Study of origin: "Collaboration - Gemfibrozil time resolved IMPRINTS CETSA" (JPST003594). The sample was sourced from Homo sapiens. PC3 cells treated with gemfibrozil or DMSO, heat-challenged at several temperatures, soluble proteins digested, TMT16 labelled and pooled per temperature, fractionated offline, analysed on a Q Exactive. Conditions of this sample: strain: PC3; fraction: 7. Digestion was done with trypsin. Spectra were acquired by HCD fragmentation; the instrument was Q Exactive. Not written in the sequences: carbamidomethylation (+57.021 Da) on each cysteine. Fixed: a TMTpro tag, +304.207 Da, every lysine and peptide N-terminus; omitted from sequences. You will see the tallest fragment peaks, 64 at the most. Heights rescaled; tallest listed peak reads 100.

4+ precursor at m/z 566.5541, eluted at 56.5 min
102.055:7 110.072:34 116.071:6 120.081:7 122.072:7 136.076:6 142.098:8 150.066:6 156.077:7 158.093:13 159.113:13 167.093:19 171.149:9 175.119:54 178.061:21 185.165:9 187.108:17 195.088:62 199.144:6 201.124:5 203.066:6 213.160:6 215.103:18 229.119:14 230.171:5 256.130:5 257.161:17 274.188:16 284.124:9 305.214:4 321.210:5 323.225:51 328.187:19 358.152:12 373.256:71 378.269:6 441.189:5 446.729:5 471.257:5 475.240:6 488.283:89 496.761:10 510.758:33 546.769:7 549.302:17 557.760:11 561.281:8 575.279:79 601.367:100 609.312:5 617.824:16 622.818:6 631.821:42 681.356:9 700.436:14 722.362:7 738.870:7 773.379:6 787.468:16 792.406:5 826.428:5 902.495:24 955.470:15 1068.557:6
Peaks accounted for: 175.119 (y(1) +R) | 274.188 (y(2) +V) | 373.256 (y(3) +V) | 488.283 (y(4) +D) | 601.367 (y(5) +L) | 700.436 (y(6) +V) | 787.468 (y(7) +S) | 902.495 (y(8) +D) | 446.729 (b(5)++) | 475.240 (b(6)++ +G) | 510.758 (b(7)++ +A) | 575.279 (b(8)++ +E) | 631.821 (b(9)++ +L) | 681.356 (b(10)++ +V) | 738.870 (b(11)++ +D) | 158.093 (y(1)-NH3) | 257.161 (y(2)-NH3) | 471.257 (y(4)-NH3) | 622.818 (b(9)-H2O++) | 773.379 (b(12)-H2O++) | 159.113 (int SV-CO) | 171.149 (int VV-CO) | 185.165 (int LV-CO) | 187.108 (int SV) | 199.144 (int VV) | 201.124 (int LD-CO) | 203.066 (int DS) | 213.160 (int LV) | 215.103 (int VD) | 229.119 (int LD) | 328.187 (int LVD) | 102.055 (imm. E) | 110.072 (imm. H) | 136.076 (imm. Y) | 305.214 (tag ion)
Proposed sequence: GHYTEGAELVDSVLDVVR
Chance of being right: 99%
Share of listed intensity explained: 69%
Cleavages seen: 13 of 17
Neutral mass: 2262.187 Da
Residues the ladder does not order: G1-E5